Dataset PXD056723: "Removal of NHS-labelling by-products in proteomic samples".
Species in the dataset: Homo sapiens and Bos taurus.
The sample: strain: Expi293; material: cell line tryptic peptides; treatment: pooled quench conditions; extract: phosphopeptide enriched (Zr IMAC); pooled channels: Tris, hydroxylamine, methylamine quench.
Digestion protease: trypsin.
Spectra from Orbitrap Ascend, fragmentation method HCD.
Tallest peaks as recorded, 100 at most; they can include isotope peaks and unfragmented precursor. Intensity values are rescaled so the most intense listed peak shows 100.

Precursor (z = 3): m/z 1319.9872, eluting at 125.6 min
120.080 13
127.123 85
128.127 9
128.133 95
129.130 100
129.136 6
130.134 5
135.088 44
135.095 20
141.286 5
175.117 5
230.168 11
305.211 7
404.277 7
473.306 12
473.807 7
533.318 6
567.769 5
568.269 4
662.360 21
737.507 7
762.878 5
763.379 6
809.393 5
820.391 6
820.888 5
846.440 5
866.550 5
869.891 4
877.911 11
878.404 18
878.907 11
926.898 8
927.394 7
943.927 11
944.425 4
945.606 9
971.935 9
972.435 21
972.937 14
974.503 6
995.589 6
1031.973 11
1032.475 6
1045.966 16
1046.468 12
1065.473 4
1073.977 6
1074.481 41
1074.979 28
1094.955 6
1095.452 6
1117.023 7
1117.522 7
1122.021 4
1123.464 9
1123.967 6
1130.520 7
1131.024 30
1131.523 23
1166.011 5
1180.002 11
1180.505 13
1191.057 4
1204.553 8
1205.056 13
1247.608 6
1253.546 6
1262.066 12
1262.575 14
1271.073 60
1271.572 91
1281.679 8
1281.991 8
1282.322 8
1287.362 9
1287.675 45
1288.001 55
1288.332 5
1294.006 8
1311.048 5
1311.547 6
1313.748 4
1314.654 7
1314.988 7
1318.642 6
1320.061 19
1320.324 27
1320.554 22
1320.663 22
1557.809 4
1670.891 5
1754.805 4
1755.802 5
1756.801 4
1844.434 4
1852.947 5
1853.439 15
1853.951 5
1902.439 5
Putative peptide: (+304.21)-VEEPSQC(+57.02)LASGTAISELIIEDNNAS(+79.97)PQK(+304.21)LR
Certainty: 99%
Modified residues: a TMTpro tag on the N-terminus, carbamidomethylation on C7, phosphorylation on S25 and a TMTpro tag on K28; Formula: C153[13C]14H280N41[15N]4O60PS; Theoretical neutral mass: 3957.0052 Da; Bond coverage: 8 of 29; Protein: Telomere-associated protein RIF1 (RIF1, Q5UIP0); Residues: 2120-2149; Species: Homo sapiens
Peak assignments:
mz,ion
175.117,y1 +R
945.606,y5
473.306,y5^2
404.277,b1 +(+304.21)-V
533.318,b2 +E
662.360,b3 +E
846.440,b5 +PS
974.503,b6 +Q
1247.608,b8 +C(+57.02)L
1313.748,y9-98
1557.809,y11-98
1670.891,y12-98
305.211,intact tag
127.123,tag reporter
128.127,tag reporter
128.133,tag reporter
129.130,tag reporter
129.136,tag reporter
130.134,tag reporter
473.807,y5^2 13C